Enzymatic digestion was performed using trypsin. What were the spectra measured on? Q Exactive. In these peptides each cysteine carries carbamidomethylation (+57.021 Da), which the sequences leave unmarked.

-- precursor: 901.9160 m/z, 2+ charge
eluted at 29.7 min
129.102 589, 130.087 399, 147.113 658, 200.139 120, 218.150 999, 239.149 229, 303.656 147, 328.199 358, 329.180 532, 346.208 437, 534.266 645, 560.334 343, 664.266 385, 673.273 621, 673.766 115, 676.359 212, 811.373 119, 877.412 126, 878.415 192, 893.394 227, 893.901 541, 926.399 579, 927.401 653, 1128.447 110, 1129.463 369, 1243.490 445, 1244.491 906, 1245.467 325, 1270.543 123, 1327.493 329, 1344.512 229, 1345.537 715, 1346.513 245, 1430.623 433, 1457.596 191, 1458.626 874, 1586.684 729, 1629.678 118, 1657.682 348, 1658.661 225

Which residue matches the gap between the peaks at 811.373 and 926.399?
The difference is 115.026, which corresponds to aspartate (D), residue mass 115.027.

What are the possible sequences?
VRYDNYDSDDTLQAK 99%

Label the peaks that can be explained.
218.15 (y2), 147.11 (y1), 927.40 (b7 isotope), 534.27 (b4), 129.10 (y1-H2O), 926.40 (b7), 329.18 (y3-NH3), 1243.49 (b10), 346.21 (y3), 130.09 (y1-NH3), 664.27 (b11-NH3^2+), 328.20 (y3-H2O), 560.33 (y5), 1327.49 (b11-NH3), 239.15 (b2-NH3), 1344.51 (b11), 893.39 (parent-NH3^2+), 1457.60 (b12), 877.41 (y8), 200.14 (y2-H2O), 811.37 (b6), 1128.45 (b9)

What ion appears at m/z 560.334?
Peak at m/z 560.334, assigned y5: the last 5 residues (TLQAK), charge 1+.

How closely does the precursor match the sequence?
Using the theoretical m/z of 901.9132, one obtains an error of +3.1 ppm.

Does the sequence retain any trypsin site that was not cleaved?
The enzyme failed to cut after R2, giving a count of 1.

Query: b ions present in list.
b4, b6, b7, b9, b10, b11 and b12.